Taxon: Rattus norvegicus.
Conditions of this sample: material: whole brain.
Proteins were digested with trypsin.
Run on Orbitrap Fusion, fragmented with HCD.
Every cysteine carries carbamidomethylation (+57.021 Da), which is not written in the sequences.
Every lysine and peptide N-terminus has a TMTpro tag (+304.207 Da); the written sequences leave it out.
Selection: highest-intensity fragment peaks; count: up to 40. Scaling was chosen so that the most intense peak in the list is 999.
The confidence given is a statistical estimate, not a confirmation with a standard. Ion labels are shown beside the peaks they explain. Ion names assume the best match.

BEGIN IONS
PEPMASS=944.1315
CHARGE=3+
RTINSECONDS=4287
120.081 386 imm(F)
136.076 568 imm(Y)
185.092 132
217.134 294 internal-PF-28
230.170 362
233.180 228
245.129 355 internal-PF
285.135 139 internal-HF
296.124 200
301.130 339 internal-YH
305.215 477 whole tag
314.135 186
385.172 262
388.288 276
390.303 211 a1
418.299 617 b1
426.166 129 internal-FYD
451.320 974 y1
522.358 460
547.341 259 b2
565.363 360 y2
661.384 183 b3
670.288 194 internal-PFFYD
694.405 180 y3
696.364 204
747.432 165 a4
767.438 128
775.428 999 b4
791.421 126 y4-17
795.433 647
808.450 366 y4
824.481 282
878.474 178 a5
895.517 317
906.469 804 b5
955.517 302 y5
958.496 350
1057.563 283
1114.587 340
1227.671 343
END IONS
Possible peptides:
  LENNMPFFYDYHFNENK 99%
Mods: only the fixed ones | Chemical formula: C119[13C]14H186N26[15N]4O36S | Theoretical neutral mass: 2829.3718 Da | Cleavages seen: 10 of 16 | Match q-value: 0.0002 | Protein: HECT domain E3 ubiquitin protein ligase 4 (Hectd4, A0A8I5ZZM0) | Protein positions: 1486-1502 | Protein's organism: Rattus norvegicus | Order taken from the database: P6-H12